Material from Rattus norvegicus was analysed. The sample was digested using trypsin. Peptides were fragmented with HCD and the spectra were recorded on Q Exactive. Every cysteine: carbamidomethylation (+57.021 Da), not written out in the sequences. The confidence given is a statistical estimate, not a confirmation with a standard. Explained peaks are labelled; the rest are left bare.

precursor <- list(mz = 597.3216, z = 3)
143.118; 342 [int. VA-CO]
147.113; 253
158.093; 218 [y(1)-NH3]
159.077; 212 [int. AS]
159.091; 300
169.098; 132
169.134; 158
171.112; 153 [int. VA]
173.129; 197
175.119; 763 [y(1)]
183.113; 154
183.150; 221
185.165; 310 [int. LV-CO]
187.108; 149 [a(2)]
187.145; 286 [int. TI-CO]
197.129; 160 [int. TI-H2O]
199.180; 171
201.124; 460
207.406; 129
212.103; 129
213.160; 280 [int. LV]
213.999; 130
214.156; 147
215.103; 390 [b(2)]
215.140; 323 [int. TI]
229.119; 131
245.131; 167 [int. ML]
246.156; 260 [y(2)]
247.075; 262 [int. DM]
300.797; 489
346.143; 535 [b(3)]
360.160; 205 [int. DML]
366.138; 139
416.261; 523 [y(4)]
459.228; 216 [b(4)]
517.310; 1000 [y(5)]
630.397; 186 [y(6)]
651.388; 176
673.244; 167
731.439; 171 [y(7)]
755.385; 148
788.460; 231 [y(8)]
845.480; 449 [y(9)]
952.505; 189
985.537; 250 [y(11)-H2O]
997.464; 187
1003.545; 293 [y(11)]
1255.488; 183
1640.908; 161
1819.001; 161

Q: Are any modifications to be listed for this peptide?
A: No modification to report.

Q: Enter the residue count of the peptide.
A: Its length is 19 residues.

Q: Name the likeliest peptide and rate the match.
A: VDMLVASAGTGGTITGIAR
ID confidence: very high

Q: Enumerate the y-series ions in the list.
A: y1, y2, y4, y5, y6, y7, y8, y9 and y11.